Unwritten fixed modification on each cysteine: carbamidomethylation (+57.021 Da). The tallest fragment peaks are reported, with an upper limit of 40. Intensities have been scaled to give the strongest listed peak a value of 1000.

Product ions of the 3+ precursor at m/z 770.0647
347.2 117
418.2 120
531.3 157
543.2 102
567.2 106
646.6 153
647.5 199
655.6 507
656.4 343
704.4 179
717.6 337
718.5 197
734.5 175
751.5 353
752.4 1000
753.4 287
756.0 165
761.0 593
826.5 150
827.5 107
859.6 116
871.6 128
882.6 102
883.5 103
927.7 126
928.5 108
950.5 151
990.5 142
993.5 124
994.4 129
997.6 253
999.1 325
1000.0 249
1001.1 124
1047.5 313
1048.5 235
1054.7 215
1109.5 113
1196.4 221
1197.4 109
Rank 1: SINPDEAVAYGAAVQAAILMGDK[+4.0251]
Est. probability: 90%
Close rivals: none found
Modifications: a SILAC label on K23
Monoisotopic mass: 2307.1719 Da
Intensity explained: 20%
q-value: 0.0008
Peak assignments: y5 567.2 | y7-NH3 734.5 | y7 751.5 | b8 826.5 | b18++ 871.6 | y18-H2O++ 882.6 | y9 950.5 | b20++ 993.5 | y20++ 997.6 | y21++ 1054.7

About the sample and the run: The sample derives from Homo sapiens. The protease used was trypsin. The instrument was LTQ Orbitrap Velos. MS2 resolution: low (0.5 m/z tolerance).